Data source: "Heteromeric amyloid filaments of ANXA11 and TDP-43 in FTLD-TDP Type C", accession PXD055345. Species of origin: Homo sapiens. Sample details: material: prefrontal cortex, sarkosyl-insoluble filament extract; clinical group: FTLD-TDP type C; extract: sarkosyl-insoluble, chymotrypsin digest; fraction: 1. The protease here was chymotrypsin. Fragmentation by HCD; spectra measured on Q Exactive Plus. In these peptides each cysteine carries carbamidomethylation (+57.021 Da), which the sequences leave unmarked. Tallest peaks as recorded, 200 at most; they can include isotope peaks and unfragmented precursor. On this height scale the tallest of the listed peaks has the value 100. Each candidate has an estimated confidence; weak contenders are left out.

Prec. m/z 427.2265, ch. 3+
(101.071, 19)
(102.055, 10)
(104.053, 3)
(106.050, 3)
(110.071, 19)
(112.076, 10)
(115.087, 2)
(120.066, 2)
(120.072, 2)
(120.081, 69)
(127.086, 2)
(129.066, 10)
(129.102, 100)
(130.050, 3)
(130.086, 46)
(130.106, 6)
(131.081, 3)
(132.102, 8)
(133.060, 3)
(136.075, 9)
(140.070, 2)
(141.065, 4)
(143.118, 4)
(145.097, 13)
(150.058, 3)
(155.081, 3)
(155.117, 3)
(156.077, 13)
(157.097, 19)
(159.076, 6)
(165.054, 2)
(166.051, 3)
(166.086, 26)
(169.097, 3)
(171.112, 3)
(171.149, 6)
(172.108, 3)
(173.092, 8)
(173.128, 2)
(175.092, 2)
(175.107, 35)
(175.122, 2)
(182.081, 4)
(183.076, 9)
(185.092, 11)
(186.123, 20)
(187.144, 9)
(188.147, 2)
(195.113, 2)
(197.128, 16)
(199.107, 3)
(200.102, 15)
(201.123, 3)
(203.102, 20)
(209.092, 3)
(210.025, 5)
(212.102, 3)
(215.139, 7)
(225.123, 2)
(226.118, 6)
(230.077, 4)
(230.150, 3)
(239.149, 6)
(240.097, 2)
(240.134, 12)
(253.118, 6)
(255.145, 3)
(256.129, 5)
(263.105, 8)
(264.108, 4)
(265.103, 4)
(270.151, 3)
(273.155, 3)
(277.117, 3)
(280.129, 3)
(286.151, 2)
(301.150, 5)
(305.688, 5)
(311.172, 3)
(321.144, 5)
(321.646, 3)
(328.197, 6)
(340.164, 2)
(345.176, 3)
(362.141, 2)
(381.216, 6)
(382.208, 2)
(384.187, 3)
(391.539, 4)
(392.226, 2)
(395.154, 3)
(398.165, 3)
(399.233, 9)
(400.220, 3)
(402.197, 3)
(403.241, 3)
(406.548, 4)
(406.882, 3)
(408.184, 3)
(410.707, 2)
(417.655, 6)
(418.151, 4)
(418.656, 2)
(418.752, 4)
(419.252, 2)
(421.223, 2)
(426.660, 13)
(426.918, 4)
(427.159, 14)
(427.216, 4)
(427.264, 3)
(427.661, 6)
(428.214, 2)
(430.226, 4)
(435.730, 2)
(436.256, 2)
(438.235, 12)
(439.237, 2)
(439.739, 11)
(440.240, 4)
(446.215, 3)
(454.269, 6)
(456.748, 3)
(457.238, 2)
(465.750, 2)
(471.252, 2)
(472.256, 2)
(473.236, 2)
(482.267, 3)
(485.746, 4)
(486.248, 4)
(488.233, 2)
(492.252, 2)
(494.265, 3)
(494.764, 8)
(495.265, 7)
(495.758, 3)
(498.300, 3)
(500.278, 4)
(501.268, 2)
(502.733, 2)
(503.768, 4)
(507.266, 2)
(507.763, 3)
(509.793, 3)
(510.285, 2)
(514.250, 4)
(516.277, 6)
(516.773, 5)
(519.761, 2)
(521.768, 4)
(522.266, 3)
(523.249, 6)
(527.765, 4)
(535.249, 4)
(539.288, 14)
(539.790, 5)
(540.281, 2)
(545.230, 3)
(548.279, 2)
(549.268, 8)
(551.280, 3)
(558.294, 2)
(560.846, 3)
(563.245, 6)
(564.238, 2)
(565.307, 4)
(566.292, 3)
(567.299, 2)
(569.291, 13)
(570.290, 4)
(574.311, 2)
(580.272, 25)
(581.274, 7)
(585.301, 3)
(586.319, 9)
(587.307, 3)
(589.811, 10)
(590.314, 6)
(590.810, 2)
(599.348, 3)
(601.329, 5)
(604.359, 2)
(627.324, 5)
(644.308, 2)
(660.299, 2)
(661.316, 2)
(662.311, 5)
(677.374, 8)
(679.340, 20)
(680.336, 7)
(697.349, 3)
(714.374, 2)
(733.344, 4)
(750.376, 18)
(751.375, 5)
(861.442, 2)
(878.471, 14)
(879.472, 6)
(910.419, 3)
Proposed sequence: TTAQKAVGKDNF
ID confidence: 0.99
Modifications: none; Formula: C55H90N16O19; Error: +0.7 ppm; Explained intensity: 33%
Peaks accounted for:
120.081 Imm-F
175.107 a2
166.086 y1
580.272 y5
679.340 y6
203.102 b2
101.071 Imm-Q
750.376 y7
539.288 y10^2
878.471 y8
185.092 b2-H2O
439.739 y8^2
589.811 y11^2
399.233 internal-AQKA
494.764 y9-H2O^2
263.105 y2-NH3
581.274 y5 13C
495.265 y9-H2O^2 13C
563.245 y5-NH3
879.472 y8 13C
523.249 y4
328.197 internal-AQK
590.314 y11^2 13C
539.790 y10^2 13C
751.375 y7 13C
256.129 b3-H2O
301.150 internal-TAQ
601.329 b6
662.311 y6-NH3
503.768 y9^2
733.344 y7-NH3
440.240 y8^2 13C
427.264 internal-QKAV
402.197 b4
280.129 y2
384.187 b4-H2O
400.220 internal-VGKD
395.154 y3
861.442 y8-NH3
421.223 p-H2O^3
590.810 y11^2 13C2